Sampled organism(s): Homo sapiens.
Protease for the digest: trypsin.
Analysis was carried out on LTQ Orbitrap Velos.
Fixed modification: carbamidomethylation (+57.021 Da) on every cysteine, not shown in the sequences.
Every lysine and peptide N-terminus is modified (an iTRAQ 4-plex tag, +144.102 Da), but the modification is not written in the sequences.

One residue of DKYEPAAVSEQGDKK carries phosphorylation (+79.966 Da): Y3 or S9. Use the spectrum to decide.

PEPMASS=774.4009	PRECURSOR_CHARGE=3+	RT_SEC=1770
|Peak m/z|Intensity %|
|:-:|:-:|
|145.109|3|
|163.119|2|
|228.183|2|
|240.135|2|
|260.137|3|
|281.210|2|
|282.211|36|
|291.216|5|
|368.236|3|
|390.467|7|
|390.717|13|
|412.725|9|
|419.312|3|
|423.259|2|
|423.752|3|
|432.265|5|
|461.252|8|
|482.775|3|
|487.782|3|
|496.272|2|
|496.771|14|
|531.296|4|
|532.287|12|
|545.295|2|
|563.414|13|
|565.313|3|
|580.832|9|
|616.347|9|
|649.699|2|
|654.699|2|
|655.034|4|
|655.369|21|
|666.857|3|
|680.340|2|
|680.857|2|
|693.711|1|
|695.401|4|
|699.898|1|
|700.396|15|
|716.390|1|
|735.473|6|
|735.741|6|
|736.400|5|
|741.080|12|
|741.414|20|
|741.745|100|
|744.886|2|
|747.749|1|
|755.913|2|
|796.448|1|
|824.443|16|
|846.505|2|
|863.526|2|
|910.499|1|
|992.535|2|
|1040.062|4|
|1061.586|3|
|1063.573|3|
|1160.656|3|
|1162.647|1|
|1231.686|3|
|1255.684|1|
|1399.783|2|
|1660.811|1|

The modification is located at S9, i.e. DKYEPAAVS[Phospho]EQGDKK. The ion evidence from b4++ at 412.725, b7++ at 532.287 and b4 at 824.443 matches a modified S9 and not a modification on Y3.

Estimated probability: 99%
Peak annotations:
291.216 → y1
563.414 → y2
282.211 → y2++
368.236 → y4++
863.526 → y5
432.265 → y5++
260.137 → b1
695.401 → b3
824.443 → b4
412.725 → b4++
461.252 → b5++
992.535 → b6
496.771 → b6++
1063.573 → b7
532.287 → b7++
1162.647 → b8
423.259 → y5-H2O++
423.752 → y5-NH3++
1061.586 → y7-H3PO4
531.296 → y7-H3PO4++
1160.656 → y8-H3PO4
580.832 → y8-H3PO4++
1399.783 → y11-H3PO4
700.396 → y11-H3PO4++
680.857 → b10-H3PO4++
744.886 → b11-H3PO4++
1660.811 → b13-H3PO4
796.448 → a4
741.745 → precursor-H3PO4+++
240.135 → internal-PAA
565.313 → internal-KYE
145.109 → tag ion